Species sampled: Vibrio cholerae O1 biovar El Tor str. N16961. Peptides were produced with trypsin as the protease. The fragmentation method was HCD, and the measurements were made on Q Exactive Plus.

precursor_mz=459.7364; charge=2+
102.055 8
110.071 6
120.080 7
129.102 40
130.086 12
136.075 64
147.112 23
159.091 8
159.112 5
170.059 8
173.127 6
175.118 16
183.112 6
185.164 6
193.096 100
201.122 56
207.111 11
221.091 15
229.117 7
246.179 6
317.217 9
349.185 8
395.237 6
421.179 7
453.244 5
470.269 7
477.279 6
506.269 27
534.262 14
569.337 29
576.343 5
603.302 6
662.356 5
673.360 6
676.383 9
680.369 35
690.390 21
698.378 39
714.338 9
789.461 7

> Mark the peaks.
147.112 y1, 317.217 y3, 470.269 y4, 569.337 y5, 698.378 y6, 221.091 b2, 129.102 y1-H2O, 130.086 y1-NH3, 453.244 y4-NH3, 680.369 y6-H2O, 193.096 a2, 201.122 EV-CO internal, 229.117 EV internal, 102.055 immonium E, 110.071 immonium H, 136.075 immonium Y

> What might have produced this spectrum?
#1 GYEVH[Oxidation]GIK [strong]

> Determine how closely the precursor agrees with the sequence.
Error in ppm: -2.6 (calculated m/z 459.7376).

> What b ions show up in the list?
b2.

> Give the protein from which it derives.
GDP-mannose 4,6-dehydratase (gmd, Q06952), residues 27 to 34.